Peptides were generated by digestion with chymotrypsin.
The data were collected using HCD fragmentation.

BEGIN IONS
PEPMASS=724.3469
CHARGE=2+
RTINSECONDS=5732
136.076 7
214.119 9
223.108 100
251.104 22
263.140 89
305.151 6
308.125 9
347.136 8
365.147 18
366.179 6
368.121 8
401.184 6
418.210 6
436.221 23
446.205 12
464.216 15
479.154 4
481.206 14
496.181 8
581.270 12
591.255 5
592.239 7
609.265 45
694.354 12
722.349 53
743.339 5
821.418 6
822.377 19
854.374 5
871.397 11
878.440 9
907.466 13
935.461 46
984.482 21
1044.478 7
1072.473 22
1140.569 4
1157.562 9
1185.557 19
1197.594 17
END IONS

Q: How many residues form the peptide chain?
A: It has 13 residues.

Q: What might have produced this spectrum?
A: SYGGVIQDDHIPF
Chance of being right: 0.99
Also possible: none close

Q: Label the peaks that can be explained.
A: Y immonium (136.076) | int GGV (214.119) | a2+ (223.108) | b2+ (251.104) | y2+ (263.140) | b3+ (308.125) | b4-H2O+ (347.136) | b4+ (365.147) | int DHI (366.179) | int DDH (368.121) | a5+ (436.221) | b5-H2O+ (446.205) | b5+ (464.216) | int DDHI (481.206) | int QDDH (496.181) | y6+ (743.339) | y7-NH3+ (854.374) | y7+ (871.397) | y8+ (984.482) | a10+ (1044.478) | b10+ (1072.473) | y10+ (1140.569) | a11+ (1157.562) | b11+ (1185.557) | y11+ (1197.594)

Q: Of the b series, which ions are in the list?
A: b2, b3, b4, b5, b10 and b11.

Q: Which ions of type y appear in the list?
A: y2, y6, y7, y8, y10 and y11.

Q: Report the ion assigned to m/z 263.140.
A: mz=263.140; ion=y2+; description=the last 2 residues (PF), charge 1+

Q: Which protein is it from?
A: Glutaminyl-peptide cyclotransferase (QPCT, Q16769), residues 298 to 310.